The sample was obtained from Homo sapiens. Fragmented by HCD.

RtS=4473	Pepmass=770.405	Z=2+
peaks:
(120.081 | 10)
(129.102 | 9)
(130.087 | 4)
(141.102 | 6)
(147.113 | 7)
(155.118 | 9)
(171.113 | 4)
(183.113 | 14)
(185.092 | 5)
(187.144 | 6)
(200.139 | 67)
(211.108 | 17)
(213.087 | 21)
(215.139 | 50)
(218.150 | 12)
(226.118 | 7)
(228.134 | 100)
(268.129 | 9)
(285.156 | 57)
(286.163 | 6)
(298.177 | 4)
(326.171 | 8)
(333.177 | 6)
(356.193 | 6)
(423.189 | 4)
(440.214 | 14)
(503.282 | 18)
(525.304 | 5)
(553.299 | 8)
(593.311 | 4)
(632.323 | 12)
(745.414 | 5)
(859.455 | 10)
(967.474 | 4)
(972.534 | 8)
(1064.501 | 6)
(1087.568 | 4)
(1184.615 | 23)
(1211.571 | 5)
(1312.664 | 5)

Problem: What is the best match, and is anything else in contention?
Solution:
- NLGAPDINIEGLDAK (0.99)

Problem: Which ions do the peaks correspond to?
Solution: y1 (147.113), y2 (218.150), y3 (333.177), y5 (503.282), y6 (632.323), y7 (745.414), y8 (859.455), y9 (972.534), y10 (1087.568), y11 (1184.615), y13 (1312.664), b2 (228.134), b3 (285.156), b4 (356.193), y1-H2O (129.102), y1-NH3 (130.087), b2-NH3 (211.108), b3-NH3 (268.129), a2 (200.139), internal-LG (171.113), internal-PD-CO (185.092), internal-PD (213.087), internal-GAP (226.118), internal-PDI (326.171), internal-PDIN (440.214), internal-PDINI (553.299)

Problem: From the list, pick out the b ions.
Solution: b2, b3 and b4.

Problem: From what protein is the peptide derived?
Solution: Neuroblast differentiation-associated protein AHNAK (AHNAK, Q09666), residues 5167 to 5181.

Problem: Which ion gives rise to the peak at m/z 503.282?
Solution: m/z 503.282 = y5; the last 5 residues (GLDAK), charge 1+.